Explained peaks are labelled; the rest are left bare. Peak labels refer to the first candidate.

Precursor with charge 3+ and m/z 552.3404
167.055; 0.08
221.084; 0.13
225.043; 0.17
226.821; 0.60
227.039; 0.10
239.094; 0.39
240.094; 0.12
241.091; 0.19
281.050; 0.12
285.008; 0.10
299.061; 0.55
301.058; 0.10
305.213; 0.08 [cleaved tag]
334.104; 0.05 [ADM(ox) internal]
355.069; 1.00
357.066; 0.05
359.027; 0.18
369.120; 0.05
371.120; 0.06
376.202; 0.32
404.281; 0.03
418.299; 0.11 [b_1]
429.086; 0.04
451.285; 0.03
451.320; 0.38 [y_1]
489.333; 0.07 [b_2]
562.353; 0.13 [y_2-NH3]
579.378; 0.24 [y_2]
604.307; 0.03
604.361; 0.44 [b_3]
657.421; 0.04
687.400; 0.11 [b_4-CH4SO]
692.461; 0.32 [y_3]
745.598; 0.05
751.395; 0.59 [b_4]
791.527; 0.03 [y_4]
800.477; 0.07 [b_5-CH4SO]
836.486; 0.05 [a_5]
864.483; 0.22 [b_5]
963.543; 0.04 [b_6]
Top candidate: (tmtpro)-LADM(ox)LVLQK(tmtpro)
Chance of being right: 99%
Modified residues: a TMTpro tag on the N-terminus, oxidation on M4 and a TMTpro tag on K9 | Monoisotopic mass: 1653.9985 Da | Explained intensity: 39% | Bonds covered: 8 of 8 | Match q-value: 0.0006 | Protein: EVE domain-containing protein (Bd1315, Q6MNE3) | Position in protein: 121-129 | Organism: Bdellovibrio bacteriovorus | Residues the ladder does not order: none

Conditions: Derived from Bdellovibrio bacteriovorus HD100. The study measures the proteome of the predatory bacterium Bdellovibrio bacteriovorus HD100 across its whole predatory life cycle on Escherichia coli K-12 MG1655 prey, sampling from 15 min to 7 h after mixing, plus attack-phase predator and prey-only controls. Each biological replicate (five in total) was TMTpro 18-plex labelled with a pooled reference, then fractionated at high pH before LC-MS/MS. Proteins were proteolysed with trypsin. Data were collected on Orbitrap Fusion Lumos.